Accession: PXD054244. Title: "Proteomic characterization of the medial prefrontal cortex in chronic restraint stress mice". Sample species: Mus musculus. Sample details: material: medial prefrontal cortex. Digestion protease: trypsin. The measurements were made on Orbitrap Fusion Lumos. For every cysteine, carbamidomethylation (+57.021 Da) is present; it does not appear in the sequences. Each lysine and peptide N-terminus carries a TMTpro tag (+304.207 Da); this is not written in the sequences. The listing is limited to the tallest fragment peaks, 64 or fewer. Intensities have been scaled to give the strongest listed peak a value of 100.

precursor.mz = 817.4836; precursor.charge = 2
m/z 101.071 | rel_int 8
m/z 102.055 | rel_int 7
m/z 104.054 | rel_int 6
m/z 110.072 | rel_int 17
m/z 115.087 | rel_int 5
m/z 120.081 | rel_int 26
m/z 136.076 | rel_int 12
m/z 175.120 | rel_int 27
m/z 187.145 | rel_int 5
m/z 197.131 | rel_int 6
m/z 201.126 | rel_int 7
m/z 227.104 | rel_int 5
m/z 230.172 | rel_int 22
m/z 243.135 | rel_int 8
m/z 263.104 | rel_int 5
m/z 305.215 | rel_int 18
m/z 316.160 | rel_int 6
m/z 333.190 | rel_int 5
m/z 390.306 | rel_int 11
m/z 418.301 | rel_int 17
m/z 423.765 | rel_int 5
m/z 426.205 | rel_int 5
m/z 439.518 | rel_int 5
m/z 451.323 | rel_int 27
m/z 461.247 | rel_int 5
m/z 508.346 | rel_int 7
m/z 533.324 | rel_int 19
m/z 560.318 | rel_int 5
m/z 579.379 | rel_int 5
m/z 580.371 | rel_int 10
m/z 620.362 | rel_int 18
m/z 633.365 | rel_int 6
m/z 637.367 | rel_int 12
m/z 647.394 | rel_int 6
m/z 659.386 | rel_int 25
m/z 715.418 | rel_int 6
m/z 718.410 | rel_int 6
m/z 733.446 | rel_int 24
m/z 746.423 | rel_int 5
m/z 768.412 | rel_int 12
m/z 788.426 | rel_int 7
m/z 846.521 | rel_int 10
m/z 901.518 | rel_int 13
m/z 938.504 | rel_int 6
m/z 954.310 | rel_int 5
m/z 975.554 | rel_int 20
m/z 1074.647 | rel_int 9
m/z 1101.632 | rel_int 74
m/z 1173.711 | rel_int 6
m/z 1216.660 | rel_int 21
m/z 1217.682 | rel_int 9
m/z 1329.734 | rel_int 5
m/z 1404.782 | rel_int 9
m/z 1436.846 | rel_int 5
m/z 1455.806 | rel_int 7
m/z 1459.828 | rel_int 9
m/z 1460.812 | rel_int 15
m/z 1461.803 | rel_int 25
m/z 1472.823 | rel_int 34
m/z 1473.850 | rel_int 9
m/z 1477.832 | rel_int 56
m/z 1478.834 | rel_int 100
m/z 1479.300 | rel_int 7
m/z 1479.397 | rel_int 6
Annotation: 1101.63 y10 | 175.12 y1 | 659.39 y6 | 733.45 b4 | 1216.66 y11 | 533.32 b2 | 620.36 b3 | 305.22 cleaved tag | 418.30 b1 | 901.52 y8 | 390.31 a1 | 846.52 b5 | 1459.83 b11 | 1074.65 b7 | 101.07 imm. Q | 102.06 imm. E | 788.43 y7 | 316.16 y3-17 | 1173.71 b8 | 333.19 y3 | 461.25 y4 | 560.32 y5
Sequence: IDSILEVVQTGR [confident, 99%]
Modified residues: only the fixed ones | Share of listed intensity explained: 38% | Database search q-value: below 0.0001 | Protein: Protein PALS2 (Pals2, Q9JLB0) | Location: 432-443 | Neutral mass: 1632.953 Da